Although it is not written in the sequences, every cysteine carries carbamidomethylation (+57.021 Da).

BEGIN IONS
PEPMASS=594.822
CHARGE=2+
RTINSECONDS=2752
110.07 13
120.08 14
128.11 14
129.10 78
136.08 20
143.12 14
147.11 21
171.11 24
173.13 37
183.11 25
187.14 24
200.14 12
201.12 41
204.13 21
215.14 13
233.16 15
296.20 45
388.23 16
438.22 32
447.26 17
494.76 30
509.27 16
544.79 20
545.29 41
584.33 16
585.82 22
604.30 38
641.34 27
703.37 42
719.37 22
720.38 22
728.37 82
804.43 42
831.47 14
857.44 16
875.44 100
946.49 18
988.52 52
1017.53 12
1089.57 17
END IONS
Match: VTLFSGHSGVGK 99%
Modifications: none | Elemental formula: C53H85N15O16 | Monoisotopic mass: 1187.6299 Da | Intensity explained: 66% | Backbone bonds with an ion: 8 of 11 | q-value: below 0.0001
Labelled peaks:
110.07: Imm-H
120.08: Imm-F
129.10: y1-H2O
147.11: y1
173.13: a2
183.11: b2-H2O
187.14: internal-TL-CO
201.12: b2
204.13: y2
215.14: internal-TL
296.20: b3-H2O
438.22: y9 2+
447.26: y5
494.76: y10 2+
545.29: y11 2+
585.82: precursor-H2O 2+
641.34: y7
728.37: y8
875.44: y9
988.52: y10
1089.57: y11

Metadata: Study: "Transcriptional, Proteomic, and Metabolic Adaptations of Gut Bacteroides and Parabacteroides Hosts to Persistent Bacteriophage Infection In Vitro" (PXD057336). Peptides were generated by digestion with trypsin. Note that the data were acquired on Orbitrap Exploris 480 with HCD fragmentation.